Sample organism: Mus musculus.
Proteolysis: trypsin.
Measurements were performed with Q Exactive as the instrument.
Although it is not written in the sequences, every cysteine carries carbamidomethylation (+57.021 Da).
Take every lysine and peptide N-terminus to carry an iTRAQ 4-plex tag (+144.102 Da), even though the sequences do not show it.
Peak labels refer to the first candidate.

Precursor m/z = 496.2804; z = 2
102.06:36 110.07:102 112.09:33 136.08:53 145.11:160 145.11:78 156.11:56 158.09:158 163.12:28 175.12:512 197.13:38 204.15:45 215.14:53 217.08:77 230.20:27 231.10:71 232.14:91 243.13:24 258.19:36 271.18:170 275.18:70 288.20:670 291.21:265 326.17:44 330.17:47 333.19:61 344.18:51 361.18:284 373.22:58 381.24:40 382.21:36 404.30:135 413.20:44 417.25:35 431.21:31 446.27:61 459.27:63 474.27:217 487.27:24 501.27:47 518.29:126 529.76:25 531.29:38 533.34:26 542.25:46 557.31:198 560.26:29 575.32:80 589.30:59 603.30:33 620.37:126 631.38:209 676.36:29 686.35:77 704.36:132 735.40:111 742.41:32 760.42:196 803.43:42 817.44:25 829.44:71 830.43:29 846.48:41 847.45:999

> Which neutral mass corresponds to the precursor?
990.546 Da, from (m/z − 1.00728) × 2.

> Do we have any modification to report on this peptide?
The answer is no.

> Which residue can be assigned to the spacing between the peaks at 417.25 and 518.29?
The gap comes to 101.04. The residue that fits is threonine (T), residue mass 101.05.

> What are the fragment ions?
y1 at 175.12, y2 at 288.20, y3 at 417.25, y4 at 518.29, y5 at 631.38, y6 at 760.42, b1 at 232.14, b2 at 361.18, b3 at 474.27, b4 at 575.32, b5 at 704.36, b6 at 817.44, y1-NH3 at 158.09, y2-NH3 at 271.18, y4-NH3 at 501.27, y6-H2O at 742.41, b4-H2O at 557.31, b5-H2O at 686.35, a1 at 204.15, a2 at 333.19, a3 at 446.27, a5 at 676.36, p-H2O^2 at 487.27, internal-IT-H2O at 197.13, internal-IT at 215.14, internal-TE at 231.10, internal-EI at 243.13, internal-EIT-H2O at 326.17, internal-EIT at 344.18, immonium E at 102.06, immonium R-NH3 at 112.09, tag ion at 145.11

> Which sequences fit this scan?
1. SEITELR (confidence 98%)

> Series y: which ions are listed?
y1, y2, y3, y4, y5 and y6.

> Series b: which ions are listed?
b1, b2, b3, b4, b5 and b6.